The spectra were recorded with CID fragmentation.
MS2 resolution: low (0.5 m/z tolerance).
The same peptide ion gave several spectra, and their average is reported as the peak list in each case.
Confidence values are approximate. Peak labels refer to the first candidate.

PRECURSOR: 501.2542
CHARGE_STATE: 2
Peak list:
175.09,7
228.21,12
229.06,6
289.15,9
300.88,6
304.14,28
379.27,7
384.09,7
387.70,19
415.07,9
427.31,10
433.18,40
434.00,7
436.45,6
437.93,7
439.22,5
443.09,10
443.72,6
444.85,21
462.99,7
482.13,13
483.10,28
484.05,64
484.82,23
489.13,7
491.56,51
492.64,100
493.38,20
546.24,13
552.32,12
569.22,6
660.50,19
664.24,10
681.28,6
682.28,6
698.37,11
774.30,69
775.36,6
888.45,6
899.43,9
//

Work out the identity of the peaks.
175.09: y1, 228.21: b2, 304.14: y2, 387.70: y6++, 415.07: y3-H2O, 433.18: y3, 434.00: y3 isotope, 439.22: b4-NH3, 444.85: y7++, 492.64: p-H2O++, 546.24: y4, 552.32: b5-NH3, 569.22: b5, 660.50: y5, 681.28: b6-NH3, 698.37: b6, 774.30: y6, 775.36: y6 isotope, 888.45: y7

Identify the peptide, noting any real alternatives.
LNNNLEER [near certain]

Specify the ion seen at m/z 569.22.
The signal at m/z 569.22 corresponds to b5, namely the first 5 residues (LNNNL), charge 1+.

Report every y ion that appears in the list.
y1, y2, y3, y4, y5, y6 and y7.